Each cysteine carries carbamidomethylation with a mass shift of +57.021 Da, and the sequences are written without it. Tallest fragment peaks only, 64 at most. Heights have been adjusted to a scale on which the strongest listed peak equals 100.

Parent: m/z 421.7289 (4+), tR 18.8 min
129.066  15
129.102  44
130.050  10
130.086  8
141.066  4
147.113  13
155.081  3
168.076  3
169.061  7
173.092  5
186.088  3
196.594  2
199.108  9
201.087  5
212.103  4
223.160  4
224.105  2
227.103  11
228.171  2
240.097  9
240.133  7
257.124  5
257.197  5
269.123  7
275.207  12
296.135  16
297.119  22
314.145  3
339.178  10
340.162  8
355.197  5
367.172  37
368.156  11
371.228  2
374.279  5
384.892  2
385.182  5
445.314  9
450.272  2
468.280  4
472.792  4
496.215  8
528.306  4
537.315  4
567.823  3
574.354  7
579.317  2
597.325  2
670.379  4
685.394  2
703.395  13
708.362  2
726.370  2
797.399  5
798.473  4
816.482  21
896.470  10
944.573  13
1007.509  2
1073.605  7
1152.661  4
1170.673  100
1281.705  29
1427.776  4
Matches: {"QGAGAEPEKLEEAVKK": "very high"}
Formula: C72H122N20O26; Explained intensity: 85%; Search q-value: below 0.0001
Marked peaks:
129.066  15 int(GA)
129.102  44 y1-H2O
130.050  10 unknown
130.086  8 y1-NH3
141.066  4 unknown
147.113  13 y1
155.081  3 unknown
168.076  3 b2-H2O
169.061  7 b2-NH3
173.092  5 int(AE-CO)
186.088  3 b2
196.594  2 unknown
199.108  9 int(EP-CO)
201.087  5 int(AE)
212.103  4 unknown
223.160  4 y4^2+
224.105  2 unknown
227.103  11 int(EP)
228.171  2 int(VK)
240.097  9 b3-NH3
240.133  7 unknown
257.124  5 b3
257.197  5 y2-H2O
269.123  7 unknown
275.207  12 y2
296.135  16 b4-H2O
297.119  22 b4-NH3
314.145  3 b4
339.178  10 unknown
340.162  8 unknown
355.197  5 int(PEK)
367.172  37 b5-H2O
368.156  11 b5-NH3
371.228  2 int(EKL)
374.279  5 y3
384.892  2 unknown
385.182  5 b5
445.314  9 y4
450.272  2 unknown
468.280  4 int(PEKL)
472.792  4 y8^2+
496.215  8 b6-H2O
528.306  4 y9-H2O^2+
537.315  4 y9^2+
567.823  3 unknown
574.354  7 y5
579.317  2 unknown
597.325  2 int(PEKLE)
670.379  4 unknown
685.394  2 y6-H2O
703.395  13 y6
708.362  2 unknown
726.370  2 int(PEKLEE)
797.399  5 unknown
798.473  4 y7-H2O
816.482  21 y7
896.470  10 unknown
944.573  13 y8
1007.509  2 unknown
1073.605  7 y9
1152.661  4 y10-H2O
1170.673  100 y10
1281.705  29 y11-H2O
1427.776  4 y13

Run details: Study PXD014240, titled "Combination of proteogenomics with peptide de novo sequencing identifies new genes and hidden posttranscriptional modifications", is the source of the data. Sample source (organism): Sordaria macrospora. Sample details: strain: R19027 (wild type); genotype: wild type; genome: PRJNA391581; material: mycelium; time: 7 days; medium: BMM liquid medium; method: trypsin digestion, pH 8. The peptides result from digestion with trypsin.